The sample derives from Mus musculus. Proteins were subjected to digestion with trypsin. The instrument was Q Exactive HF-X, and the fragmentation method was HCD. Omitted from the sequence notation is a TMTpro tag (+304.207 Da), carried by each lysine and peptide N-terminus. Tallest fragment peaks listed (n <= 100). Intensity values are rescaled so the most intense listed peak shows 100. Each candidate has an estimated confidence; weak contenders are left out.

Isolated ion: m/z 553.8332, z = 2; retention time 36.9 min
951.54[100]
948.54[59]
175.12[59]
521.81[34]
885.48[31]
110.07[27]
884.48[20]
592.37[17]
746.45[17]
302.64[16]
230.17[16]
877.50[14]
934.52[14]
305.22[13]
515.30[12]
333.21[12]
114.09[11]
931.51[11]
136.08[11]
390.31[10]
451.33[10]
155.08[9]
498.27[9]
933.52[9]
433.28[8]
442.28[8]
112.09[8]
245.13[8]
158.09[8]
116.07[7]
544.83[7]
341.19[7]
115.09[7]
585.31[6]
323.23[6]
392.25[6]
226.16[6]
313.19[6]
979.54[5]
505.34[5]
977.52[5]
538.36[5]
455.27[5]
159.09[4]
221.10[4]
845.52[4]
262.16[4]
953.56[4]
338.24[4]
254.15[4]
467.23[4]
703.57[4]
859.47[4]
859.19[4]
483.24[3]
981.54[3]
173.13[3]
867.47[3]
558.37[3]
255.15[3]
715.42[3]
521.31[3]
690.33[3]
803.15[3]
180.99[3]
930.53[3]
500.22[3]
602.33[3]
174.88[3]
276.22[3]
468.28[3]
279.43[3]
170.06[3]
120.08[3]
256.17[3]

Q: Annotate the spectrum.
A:
| m/z | ion |
|---|---|
| 175.12 | y1 +R |
| 262.16 | y2 +S |
| 515.30 | y5 +PGV |
| 602.33 | y6 +S |
| 715.42 | y7 +L |
| 392.25 | b1 +S |
| 505.34 | b2 +L |
| 592.37 | b3 +S |
| 746.45 | b5 +PG |
| 845.52 | b6 +V |
| 158.09 | y1-NH3 |
| 245.13 | y2-NH3 |
| 498.27 | y5-NH3 |
| 585.31 | y6-NH3 |
| 544.83 | precursor-H2O^2+ |
| 254.15 | internal PGV |
| 341.19 | internal SPGV |
| 112.09 | imm. R-NH3 |
| 305.22 | whole tag |

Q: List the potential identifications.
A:
1. SLSPGVSR (confidence 99%)

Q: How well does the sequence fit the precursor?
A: Calculated m/z: 553.8281; error: +9.2 ppm.